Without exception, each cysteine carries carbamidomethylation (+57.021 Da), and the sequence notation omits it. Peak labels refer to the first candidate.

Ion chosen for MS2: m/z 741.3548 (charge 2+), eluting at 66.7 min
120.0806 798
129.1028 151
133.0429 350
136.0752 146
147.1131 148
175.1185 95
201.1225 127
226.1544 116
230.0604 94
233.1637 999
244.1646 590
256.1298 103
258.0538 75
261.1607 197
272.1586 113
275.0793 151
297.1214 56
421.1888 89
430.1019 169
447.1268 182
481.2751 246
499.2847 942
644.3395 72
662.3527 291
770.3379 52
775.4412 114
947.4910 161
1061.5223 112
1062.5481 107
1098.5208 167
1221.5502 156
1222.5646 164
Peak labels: 233.1637 a2; 499.2847 y5; 120.0806 imm. F; 244.1646 y2; 133.0429 imm. C(cam); 662.3527 y6; 481.2751 y5-H2O; 261.1607 b2; 447.1268 internal CNGD; 947.4910 y9; 1221.5502 y11; 275.0793 internal CN; 129.1028 y1-H2O; 147.1131 y1; 136.0752 imm. Y; 226.1544 y2-H2O; 775.4412 y7; 1061.5223 y10; 256.1298 internal PGT; 421.1888 b3; 644.3395 y6-H2O
Call: FICNGDIYPGTPK [high, 99%]
Mods: only the fixed ones
Calculated monoisotopic mass: 1480.7021 Da
Mass error: -4.7 ppm
Matched intensity: 83%
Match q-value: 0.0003
Protein match: Cation-independent mannose-6-phosphate receptor (Igf2r, G3V824)
Protein positions: 1031-1043
Organism: Rattus norvegicus
Neutral mass: 1480.695 Da
Order not shown by the fragments: F1-I2, G5-D6, P9-T11

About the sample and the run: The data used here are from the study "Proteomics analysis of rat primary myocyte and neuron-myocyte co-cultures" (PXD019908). Organism(s): Rattus norvegicus. The sample: material: neonatal cardiomyocyte and sympathetic neuron co-culture cells; treatment: co-culture with sympathetic stellate neurons. Enzyme used for proteolysis: trypsin. Data were collected on Q Exactive.